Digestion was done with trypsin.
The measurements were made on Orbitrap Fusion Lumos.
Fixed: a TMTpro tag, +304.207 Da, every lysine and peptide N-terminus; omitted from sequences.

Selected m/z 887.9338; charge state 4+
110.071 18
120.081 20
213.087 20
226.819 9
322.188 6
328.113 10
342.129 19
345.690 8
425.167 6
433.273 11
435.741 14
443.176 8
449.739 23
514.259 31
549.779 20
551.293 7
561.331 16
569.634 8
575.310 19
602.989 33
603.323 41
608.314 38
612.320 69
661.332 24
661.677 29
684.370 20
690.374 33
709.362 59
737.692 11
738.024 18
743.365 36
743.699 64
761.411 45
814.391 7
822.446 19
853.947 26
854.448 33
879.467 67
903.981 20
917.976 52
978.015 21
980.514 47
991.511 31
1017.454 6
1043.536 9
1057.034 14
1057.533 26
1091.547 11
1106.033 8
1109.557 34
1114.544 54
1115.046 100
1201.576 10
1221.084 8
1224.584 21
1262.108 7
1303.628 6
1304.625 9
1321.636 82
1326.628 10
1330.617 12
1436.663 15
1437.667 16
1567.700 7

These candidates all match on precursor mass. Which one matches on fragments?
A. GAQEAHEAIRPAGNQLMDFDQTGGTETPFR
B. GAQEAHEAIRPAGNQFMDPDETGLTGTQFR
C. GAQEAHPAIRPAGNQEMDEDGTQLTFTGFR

Candidate B. How many b and y ions does each candidate match? 13 for A, 28 for B and 6 for C.

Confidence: very strong, 99%
Ions assigned: 1115.046 [b18^2 iso1] | 1321.636 [y12] | 612.320 [b15^3] | 879.467 [y8] | 743.699 [b18^3 iso1] | 709.362 [y6] | 1114.544 [b18^2] | 917.976 [b15^2] | 980.514 [y9] | 761.411 [b5] | 608.314 [y5] | 743.365 [b18^3] | 1109.557 [y10] | 854.448 [b14^2 iso1] | 690.374 [b4] | 514.259 [b7^2] | 991.511 [b16^2] | 1057.533 [b17^2 iso1] | 853.947 [b14^2] | 449.739 [b6^2] | 1224.584 [y11] | 684.370 [b10^2] | 213.087 [DP internal] | 120.081 [imm(F)] | 549.779 [b8^2] | 342.129 [PDE internal] | 822.446 [y7] | 110.071 [imm(H)] | 1437.667 [y13 iso1] | 561.331 [b3] | 1436.663 [y13] | 1057.034 [b17^2] | 433.273 [b2] | 1091.547 [y10-H2O] | 328.113 [DPD internal] | 1326.628 [b22-H2O^2] | 1304.625 [y12-H2O iso1] | 1106.033 [b18-NH3^2] | 569.634 [b14^3] | 443.176 [PDET internal] | 1567.700 [y14] | 551.293 [y4] | 1303.628 [y12-H2O] | 322.188 [y2]